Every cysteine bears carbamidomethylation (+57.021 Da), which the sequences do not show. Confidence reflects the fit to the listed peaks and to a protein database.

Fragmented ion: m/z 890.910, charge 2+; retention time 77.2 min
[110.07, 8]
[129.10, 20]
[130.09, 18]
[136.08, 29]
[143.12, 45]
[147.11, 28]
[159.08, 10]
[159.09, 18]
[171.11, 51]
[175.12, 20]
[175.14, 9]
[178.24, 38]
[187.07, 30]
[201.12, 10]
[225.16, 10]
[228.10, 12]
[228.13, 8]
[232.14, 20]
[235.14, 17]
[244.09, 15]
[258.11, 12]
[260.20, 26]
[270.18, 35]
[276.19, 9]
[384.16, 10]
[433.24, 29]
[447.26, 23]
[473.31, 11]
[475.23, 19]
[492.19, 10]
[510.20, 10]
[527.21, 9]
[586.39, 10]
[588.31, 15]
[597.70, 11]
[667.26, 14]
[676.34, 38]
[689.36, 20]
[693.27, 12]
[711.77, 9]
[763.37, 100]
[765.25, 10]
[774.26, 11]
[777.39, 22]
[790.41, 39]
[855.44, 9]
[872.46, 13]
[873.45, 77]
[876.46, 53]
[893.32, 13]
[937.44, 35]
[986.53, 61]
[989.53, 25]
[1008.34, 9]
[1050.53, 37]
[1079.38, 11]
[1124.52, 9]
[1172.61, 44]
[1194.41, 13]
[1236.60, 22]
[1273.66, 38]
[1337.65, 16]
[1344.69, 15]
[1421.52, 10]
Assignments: y1 at 175.12 | y2 at 232.14 | y4 at 475.23 | y5 at 588.31 | y6 at 689.36 | y7 at 790.41 | y8 at 937.44 | y9 at 1050.53 | y10 at 1236.60 | y11 at 1337.65 | b2 at 187.07 | b3 at 244.09 | y8-CH4SO at 873.45 | y9-CH4SO at 986.53 | y10-CH4SO at 1172.61 | y11-CH4SO at 1273.66 | y12-CH4SO at 1344.69 | b6-H2O at 527.21 | a2 at 159.08 | internal GEA at 258.11 | Imm-W at 159.09
Best match: GEGEATWLM[+15.9949]TTINEGR [0.99]
Formula: C74H117N21O28S | Calculated mass: 1779.8098 Da | Bond coverage: 12 of 15 | From protein: Carbon monoxide dehydrogenase/acetyl-CoA synthase subunit beta (P27989) | Residues: 179-194 | Residues the ladder does not order: G1-E2, E4-A5, N13-E14

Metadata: This sample is of Moorella thermoacetica ATCC 39073 origin. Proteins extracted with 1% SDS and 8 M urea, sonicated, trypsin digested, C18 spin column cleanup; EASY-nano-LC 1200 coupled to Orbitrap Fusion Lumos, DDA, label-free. Experimental condition: strain: ATCC 39073. The digest was prepared with trypsin. Instrument: Orbitrap Fusion Lumos, HCD.